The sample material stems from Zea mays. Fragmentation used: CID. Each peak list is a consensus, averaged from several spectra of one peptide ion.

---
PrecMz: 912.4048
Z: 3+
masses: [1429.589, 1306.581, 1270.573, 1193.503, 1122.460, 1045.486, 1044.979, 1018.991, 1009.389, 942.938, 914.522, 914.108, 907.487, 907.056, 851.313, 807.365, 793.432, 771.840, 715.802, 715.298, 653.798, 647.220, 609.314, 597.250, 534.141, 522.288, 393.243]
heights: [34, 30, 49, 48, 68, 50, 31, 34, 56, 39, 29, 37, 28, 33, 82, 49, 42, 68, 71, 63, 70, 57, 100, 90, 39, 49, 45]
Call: EC[+57.0215]EDLGFTGLALC[+57.0215]SDC[+57.0215]NALSEFVK
P(correct): 99%
Intensity explained: 75%
What each peak is: 609.31 y5; 851.31 b7; 715.80 y12²⁺ M+1; 1122.46 b10; 771.84 y13²⁺; 715.30 y12²⁺; 647.22 b5; 1009.39 b9; 1045.49 y19²⁺ M+1; 807.37 y14²⁺; 522.29 y4; 1193.50 b11; 393.24 y3; 793.43 y7; 942.94 y17²⁺; 534.14 b4; 1429.59 y12; 1044.98 y19²⁺; 1306.58 b12; 907.49 y8